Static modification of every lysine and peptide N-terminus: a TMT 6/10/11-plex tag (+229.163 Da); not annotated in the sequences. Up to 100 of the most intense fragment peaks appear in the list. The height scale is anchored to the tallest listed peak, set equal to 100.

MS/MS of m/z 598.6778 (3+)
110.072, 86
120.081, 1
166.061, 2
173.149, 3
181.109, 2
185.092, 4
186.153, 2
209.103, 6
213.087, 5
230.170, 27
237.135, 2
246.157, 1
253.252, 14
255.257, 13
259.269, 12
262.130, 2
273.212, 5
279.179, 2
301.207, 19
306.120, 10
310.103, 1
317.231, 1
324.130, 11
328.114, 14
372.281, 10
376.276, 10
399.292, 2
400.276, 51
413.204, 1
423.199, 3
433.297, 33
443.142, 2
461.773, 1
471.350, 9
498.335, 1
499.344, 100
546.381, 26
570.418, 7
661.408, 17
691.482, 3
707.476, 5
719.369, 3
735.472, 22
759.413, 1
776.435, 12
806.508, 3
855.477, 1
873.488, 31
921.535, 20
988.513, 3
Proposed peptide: AVVVHADPDDLGK, probability 99%
Elemental formula: C74[13C]8H134N18[15N]2O24
Monoisotopic mass: 1793.0089 Da
Explained intensity: 87%
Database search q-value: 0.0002
From protein: Superoxide dismutase [Cu-Zn] (SODCC, Q02610)
Position in protein: 115-127
Measured neutral mass: 1793.012 Da
Order not fixed by the main ion series: V4-H5
Fragment matches:
376.276 → y1
433.297 → y2
546.381 → y3
661.408 → y4
776.435 → y5
873.488 → y6
988.513 → y7
301.207 → b1
400.276 → b2
499.344 → b3
735.472 → b5
806.508 → b6
921.535 → b7
759.413 → y5-NH3
855.477 → y6-H2O
273.212 → a1
372.281 → a2
471.350 → a3
707.476 → a5
181.109 → HA-CO internal
185.092 → DP-CO internal
209.103 → HA internal
213.087 → DP internal
237.135 → VH internal
324.130 → HAD internal
328.114 → DPD internal
423.199 → VHAD internal
443.142 → DPDD internal
110.072 → H immonium
230.170 → cleaved tag

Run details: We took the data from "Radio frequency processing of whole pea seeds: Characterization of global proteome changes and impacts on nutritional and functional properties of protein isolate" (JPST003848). The sample comes from Lathyrus oleraceus subsp. oleraceus. Recorded for this sample: material: seed protein isolate. Peptides were produced with trypsin as the protease. MS instrument: Q Exactive.